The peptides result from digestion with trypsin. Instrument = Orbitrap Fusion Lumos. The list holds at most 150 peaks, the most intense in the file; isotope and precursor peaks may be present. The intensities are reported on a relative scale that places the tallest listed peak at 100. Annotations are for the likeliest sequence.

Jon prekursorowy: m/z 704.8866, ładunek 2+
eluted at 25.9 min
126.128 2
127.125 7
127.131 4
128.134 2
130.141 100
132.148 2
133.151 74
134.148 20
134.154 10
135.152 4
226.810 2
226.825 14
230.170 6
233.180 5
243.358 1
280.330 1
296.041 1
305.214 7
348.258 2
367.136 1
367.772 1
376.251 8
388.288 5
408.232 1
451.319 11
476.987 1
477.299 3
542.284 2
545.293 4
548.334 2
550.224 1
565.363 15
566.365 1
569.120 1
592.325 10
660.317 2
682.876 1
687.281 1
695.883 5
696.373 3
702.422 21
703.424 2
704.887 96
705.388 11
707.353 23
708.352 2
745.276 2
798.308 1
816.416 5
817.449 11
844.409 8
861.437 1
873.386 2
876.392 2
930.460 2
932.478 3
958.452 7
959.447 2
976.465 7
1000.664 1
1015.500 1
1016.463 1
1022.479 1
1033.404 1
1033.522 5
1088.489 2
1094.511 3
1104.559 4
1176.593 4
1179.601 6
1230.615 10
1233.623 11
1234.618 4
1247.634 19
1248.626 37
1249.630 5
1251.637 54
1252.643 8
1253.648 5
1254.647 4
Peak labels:
m/z 451.319: y1
m/z 565.363: y2
m/z 702.422: y3
m/z 817.449: y4
m/z 932.478: y5
m/z 1033.522: y6
m/z 376.251: b1
m/z 477.299: b2
m/z 592.325: b3
m/z 707.353: b4
m/z 844.409: b5
m/z 958.452: b6
m/z 548.334: y2-NH3
m/z 348.258: a1
m/z 816.416: a5
m/z 930.460: a6
m/z 695.883: prec-H2O++
m/z 696.373: prec-NH3++
m/z 704.887: prec++
m/z 367.136: int(DHN)
m/z 305.214: cleaved tag
m/z 126.128: tag reporter
m/z 127.125: tag reporter
m/z 127.131: tag reporter
m/z 128.134: tag reporter
m/z 130.141: tag reporter
m/z 132.148: tag reporter
m/z 133.151: tag reporter
m/z 134.148: tag reporter
m/z 134.154: tag reporter
m/z 135.152: tag reporter
m/z 566.365: y2 M+1
m/z 703.424: y3 M+1
m/z 705.388: prec++ M+1
m/z 708.352: b4 M+1
m/z 959.447: b6 M+1
Proposed peptide: (+304.21)-ATDDHNK(+304.21)
Confidence: 0.99
Modified residues: a TMTpro tag on the N-terminus and a TMTpro tag on K7; Formula: C47[13C]14H99N13[15N]4O20; Precursor error: -1.2 ppm; Neutral mass: 1407.759 Da; Stretches of unproven order: none